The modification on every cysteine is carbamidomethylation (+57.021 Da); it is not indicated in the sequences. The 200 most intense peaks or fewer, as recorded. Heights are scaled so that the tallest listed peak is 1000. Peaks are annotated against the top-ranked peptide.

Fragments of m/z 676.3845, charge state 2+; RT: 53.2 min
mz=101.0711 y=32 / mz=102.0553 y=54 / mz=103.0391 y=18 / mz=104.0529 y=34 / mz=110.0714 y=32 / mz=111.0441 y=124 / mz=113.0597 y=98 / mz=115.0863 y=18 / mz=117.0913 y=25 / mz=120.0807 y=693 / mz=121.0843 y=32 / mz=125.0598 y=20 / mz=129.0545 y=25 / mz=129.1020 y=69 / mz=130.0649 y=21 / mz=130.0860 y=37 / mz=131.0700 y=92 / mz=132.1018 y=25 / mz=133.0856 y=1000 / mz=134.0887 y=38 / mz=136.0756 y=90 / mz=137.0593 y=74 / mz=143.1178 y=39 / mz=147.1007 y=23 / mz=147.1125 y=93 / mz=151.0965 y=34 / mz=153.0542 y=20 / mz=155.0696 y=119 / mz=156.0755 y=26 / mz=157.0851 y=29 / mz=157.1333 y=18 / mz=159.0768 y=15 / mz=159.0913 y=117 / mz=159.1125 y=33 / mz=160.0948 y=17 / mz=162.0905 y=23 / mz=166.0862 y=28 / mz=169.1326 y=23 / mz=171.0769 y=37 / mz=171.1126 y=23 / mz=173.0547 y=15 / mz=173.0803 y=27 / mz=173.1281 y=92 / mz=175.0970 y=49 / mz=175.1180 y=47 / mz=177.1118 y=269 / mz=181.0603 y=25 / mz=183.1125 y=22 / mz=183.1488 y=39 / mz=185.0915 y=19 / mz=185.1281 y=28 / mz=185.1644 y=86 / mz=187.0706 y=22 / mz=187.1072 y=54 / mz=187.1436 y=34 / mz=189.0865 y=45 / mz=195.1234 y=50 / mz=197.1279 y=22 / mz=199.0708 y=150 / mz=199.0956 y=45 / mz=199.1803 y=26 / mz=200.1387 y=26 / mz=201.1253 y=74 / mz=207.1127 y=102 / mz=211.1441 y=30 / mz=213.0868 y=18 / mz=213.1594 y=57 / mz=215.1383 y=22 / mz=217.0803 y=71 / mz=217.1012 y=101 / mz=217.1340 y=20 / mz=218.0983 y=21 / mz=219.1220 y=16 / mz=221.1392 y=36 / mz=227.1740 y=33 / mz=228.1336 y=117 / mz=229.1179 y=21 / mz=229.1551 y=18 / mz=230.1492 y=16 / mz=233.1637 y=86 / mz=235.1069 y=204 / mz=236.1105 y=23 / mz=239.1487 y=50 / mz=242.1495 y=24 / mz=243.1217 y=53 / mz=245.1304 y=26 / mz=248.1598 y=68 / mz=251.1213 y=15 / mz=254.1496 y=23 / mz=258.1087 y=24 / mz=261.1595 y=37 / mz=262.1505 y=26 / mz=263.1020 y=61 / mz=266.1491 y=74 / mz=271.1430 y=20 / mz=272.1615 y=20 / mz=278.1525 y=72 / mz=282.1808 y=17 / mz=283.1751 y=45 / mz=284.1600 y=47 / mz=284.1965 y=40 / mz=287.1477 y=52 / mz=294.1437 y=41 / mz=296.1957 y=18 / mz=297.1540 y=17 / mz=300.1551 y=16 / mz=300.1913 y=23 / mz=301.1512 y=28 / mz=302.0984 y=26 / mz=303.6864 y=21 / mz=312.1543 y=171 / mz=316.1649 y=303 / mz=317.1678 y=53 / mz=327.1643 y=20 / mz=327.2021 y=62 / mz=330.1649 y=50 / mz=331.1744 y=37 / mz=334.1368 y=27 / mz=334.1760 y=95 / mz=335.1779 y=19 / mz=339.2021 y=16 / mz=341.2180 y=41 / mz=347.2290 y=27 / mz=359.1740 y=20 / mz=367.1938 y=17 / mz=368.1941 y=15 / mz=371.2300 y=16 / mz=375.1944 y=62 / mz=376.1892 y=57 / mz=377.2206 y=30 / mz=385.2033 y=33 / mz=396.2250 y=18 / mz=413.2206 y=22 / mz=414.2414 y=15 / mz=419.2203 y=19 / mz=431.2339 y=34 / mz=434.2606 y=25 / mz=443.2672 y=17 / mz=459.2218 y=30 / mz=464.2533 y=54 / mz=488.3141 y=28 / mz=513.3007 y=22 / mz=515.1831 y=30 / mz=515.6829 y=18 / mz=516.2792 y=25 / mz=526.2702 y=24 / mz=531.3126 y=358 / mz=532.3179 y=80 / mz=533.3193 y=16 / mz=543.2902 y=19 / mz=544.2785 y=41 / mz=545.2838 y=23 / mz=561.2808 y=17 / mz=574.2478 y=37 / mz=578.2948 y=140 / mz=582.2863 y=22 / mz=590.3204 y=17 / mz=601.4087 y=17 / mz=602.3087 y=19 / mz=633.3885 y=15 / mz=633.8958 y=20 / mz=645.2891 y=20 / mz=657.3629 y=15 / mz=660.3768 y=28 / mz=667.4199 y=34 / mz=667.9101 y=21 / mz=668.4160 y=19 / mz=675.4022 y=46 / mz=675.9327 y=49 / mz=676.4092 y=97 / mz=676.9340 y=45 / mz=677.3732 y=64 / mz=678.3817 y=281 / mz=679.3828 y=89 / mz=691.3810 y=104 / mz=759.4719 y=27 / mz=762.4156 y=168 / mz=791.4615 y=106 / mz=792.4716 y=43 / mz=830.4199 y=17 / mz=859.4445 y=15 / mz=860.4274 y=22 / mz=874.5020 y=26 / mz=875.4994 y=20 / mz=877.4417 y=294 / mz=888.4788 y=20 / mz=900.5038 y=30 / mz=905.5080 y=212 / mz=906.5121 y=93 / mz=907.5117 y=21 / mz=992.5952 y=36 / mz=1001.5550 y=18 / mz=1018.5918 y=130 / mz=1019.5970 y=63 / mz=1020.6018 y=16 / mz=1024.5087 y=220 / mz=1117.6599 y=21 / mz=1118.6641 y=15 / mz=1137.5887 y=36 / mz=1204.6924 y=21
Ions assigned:
m/z 147.1125: y1
m/z 248.1598: y2
m/z 347.2290: y3
m/z 434.2606: y4
m/z 531.3126: y5
m/z 678.3817: y6
m/z 791.4615: y7
m/z 905.5080: y8
m/z 1018.5918: y9
m/z 1117.6599: y10
m/z 1204.6924: y11
m/z 235.1069: b2
m/z 334.1760: b3
m/z 129.1020: y1-H2O
m/z 130.0860: y1-NH3
m/z 230.1492: y2-H2O
m/z 513.3007: y5-H2O
m/z 660.3768: y6-H2O
m/z 888.4788: y8-NH3
m/z 316.1649: b3-H2O
m/z 543.2902: b5-H2O
m/z 544.2785: b5-NH3
m/z 657.3629: b6-NH3
m/z 900.5038: b8-H2O
m/z 207.1127: a2
m/z 266.1491: int PSV-H2O
m/z 282.1808: int SVL-H2O
m/z 284.1600: int PSV
m/z 300.1913: int SVL
m/z 327.2021: int VLN
m/z 341.2180: int LNI
m/z 120.0807: imm. F
m/z 121.0843: imm. F M+1
m/z 236.1105: b2 M+1
m/z 317.1678: b3-H2O M+1
m/z 335.1779: b3 M+1
m/z 532.3179: y5 M+1
m/z 533.3193: y5 M+2
m/z 545.2838: b5-NH3 M+1
m/z 679.3828: y6 M+1
m/z 792.4716: y7 M+1
m/z 906.5121: y8 M+1
m/z 907.5117: y8 M+2
m/z 1019.5970: y9 M+1
m/z 1020.6018: y9 M+2
m/z 1118.6641: y10 M+1
Top candidate: FSVLNIFPSVTK
Assignment confidence: 99%
Mods: none | Theoretical neutral mass: 1350.7547 Da | Precursor error: -0.2 ppm | Share of listed intensity explained: 33% | Backbone bonds with an ion: 11 of 11 | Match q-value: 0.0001 | Residues the ladder does not order: none
Likely co-fragmented peptide: ESLFDAINSVMK, 2+, precursor 677.34. Ions: b2 217.0803, y2 278.1525, b3 330.1649, y3 377.2206, y4 464.2533, y5 578.2948, y6 691.3810, y7 762.4156, y8 877.4417, y9 1024.5087, y10 1137.5887

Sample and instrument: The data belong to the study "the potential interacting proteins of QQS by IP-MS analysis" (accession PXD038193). Sample: Arabidopsis thaliana. The sample: material: anthers; time: flower stage 12-15; genotype: QQS overexpression (35S:QQS-Flag); extract: anti-FLAG immunoprecipitation. The proteins underwent trypsin digestion. These are HCD spectra acquired on LTQ.